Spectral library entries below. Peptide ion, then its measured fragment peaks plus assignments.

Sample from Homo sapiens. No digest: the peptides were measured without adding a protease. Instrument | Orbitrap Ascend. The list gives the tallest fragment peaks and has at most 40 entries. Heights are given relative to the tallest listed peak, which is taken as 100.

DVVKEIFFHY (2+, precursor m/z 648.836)
110.07 | 17.6 = immonium H
120.08 | 6.1 = immonium F
129.10 | 10.1
133.09 | 30.6
137.06 | 3.8
155.07 | 6.0
177.11 | 8.0
187.11 | 22.7 = a2
199.10 | 4.0
215.10 | 7.0 = b2
239.15 | 6.5
240.13 | 13.9
243.12 | 3.9
283.18 | 4.1
285.14 | 5.0 = internal-FH
287.15 | 4.7
319.14 | 13.0 = y2
331.18 | 4.4
343.23 | 5.1
353.22 | 5.0 = internal-KEI-H2O
371.23 | 18.2 = internal-KEI
375.20 | 5.4
395.27 | 4.2
455.33 | 5.1
466.21 | 6.7 = y3
484.31 | 3.8
571.31 | 4.2 = b5
613.28 | 6.2 = y4
640.33 | 4.1 = prec-NH3²⁺
665.37 | 6.0
726.36 | 7.4 = y5
831.46 | 6.0 = b7
841.52 | 5.1
855.41 | 18.5 = y6
978.53 | 12.9 = b8
983.50 | 34.7 = y7
1082.57 | 23.0 = y8
1115.59 | 10.5 = b9
1133.60 | 10.1
1296.66 | 100.0 = prec
Estimated confidence: almost certain

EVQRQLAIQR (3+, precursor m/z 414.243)
132.10 | 7.7
133.09 | 21.2
175.12 | 25.2 = y1
183.11 | 54.4
184.07 | 7.9
201.12 | 22.3 = a2
211.11 | 9.0 = b2-H2O
268.14 | 8.1
285.17 | 17.3 = y2-H2O
286.15 | 13.9 = y2-NH3
303.18 | 26.5 = y2
313.19 | 9.1 = internal-QLA
327.20 | 71.2
339.17 | 14.9 = b3-H2O
353.23 | 8.4
416.26 | 66.1 = y3
487.30 | 100.0 = y4
495.27 | 28.6 = b4-H2O
512.29 | 46.3 = internal-VQRQ
547.27 | 8.8
553.32 | 19.7
600.38 | 14.0 = y5
623.33 | 73.0 = b5-H2O
639.36 | 58.7
641.34 | 7.8 = b5
643.29 | 20.9
652.29 | 26.0
711.42 | 10.7 = y6-NH3
713.39 | 8.8
729.43 | 65.3
736.41 | 21.5 = b6-H2O
740.34 | 14.1
807.45 | 9.0 = b7-H2O
826.48 | 53.5
867.52 | 25.5 = y7-NH3
884.54 | 54.5 = y7
978.55 | 20.0
995.58 | 48.9 = y8-NH3
1012.60 | 98.8 = y8
1111.67 | 17.6 = y9
Estimated confidence: almost certain

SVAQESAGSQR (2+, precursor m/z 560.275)
110.07 | 3.0
159.11 | 54.3 = a2
166.05 | 3.2
175.12 | 4.8 = y1
183.08 | 6.9
187.11 | 17.2 = b2
200.10 | 12.4 = internal-AQ
239.11 | 2.4
258.11 | 3.5 = internal-QE
258.15 | 6.2 = b3
275.17 | 3.3
303.18 | 2.4 = y2
312.12 | 3.4
329.15 | 6.0 = internal-AQE
386.20 | 4.2 = b4
390.21 | 6.0 = y3
431.70 | 3.6 = y8²⁺
447.23 | 28.8 = y4
449.70 | 4.2
458.22 | 3.3 = y9-H2O²⁺
458.71 | 5.8 = y9-NH3²⁺
515.25 | 2.5 = b5
518.27 | 20.1 = y5
551.28 | 2.2
605.30 | 62.7 = y6
716.33 | 7.9 = y7-H2O
730.32 | 3.0
734.34 | 96.0 = y7
843.41 | 2.4
844.39 | 27.1 = y8-H2O
845.38 | 10.1 = y8-NH3
862.40 | 30.7 = y8
881.36 | 2.5
898.40 | 3.4
915.43 | 2.2 = y9-H2O
916.42 | 4.7 = y9-NH3
933.44 | 100.0 = y9
982.41 | 2.1
1101.44 | 11.4
1119.56 | 15.8
Estimated confidence: almost certain

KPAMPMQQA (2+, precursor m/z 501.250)
110.07 | 6.2
115.05 | 5.1
132.08 | 15.9
136.08 | 8.2
185.09 | 5.4
187.09 | 25.8
200.10 | 12.1 = y2-H2O
201.09 | 11.9 = y2-NH3
218.11 | 5.3 = y2
235.12 | 7.3
246.12 | 71.7
253.09 | 11.1
257.12 | 5.7
274.12 | 46.9
312.12 | 6.0
352.16 | 26.0
357.16 | 6.1
377.17 | 21.1
428.23 | 31.1 = b4
496.22 | 6.0
514.23 | 5.5
525.29 | 6.2 = b5
574.27 | 8.1 = y5
629.25 | 19.4
656.33 | 32.4 = b6
673.40 | 7.5
692.31 | 18.8
693.30 | 14.4
710.31 | 11.7
728.32 | 100.0
744.44 | 7.8
749.43 | 5.2
784.38 | 30.8 = b7
812.43 | 6.0
824.34 | 11.1
886.49 | 5.2
895.38 | 6.1
914.40 | 5.6
983.42 | 5.8
1001.52 | 12.8
Estimated confidence: almost certain